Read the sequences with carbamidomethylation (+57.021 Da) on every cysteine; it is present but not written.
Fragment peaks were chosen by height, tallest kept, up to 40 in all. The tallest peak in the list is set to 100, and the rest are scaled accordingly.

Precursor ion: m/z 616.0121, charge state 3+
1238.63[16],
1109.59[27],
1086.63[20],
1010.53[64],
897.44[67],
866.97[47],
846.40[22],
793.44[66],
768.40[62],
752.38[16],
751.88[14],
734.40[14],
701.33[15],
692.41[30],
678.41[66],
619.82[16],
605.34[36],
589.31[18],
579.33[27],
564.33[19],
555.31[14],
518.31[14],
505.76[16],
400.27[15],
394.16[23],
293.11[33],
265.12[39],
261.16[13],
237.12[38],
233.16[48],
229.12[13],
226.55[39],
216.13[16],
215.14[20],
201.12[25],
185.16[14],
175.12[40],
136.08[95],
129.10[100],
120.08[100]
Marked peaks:
120.08 immonium F
175.12 y1
233.16 a2
261.16 b2
579.33 y5
678.41 y12^2
692.41 y6
793.44 y14^2
866.97 y15^2
1086.63 y10
Potential peptides:
#1 LFDDIRPTPVLSFAVR (prob. 90%)
Elemental formula: C86H136N22O23; Calculated monoisotopic mass: 1845.0149 Da; Mass error: -0.2 ppm; Bonds covered: 7 of 15; Species: Fervidobacterium pennivorans; Measured neutral mass: 1845.014 Da; Peptide ends: one end was not made by the enzyme; Order taken from the database: I5-R6, P7-V10, S12-V15

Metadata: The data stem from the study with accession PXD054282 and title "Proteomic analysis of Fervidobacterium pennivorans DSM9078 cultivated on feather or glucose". Taxonomy: Fervidobacterium pennivorans DSM 9078. Sample details: strain: DSM 9078; genome: CP003260. The digestion used trypsin. Data were collected on Orbitrap Exploris 480.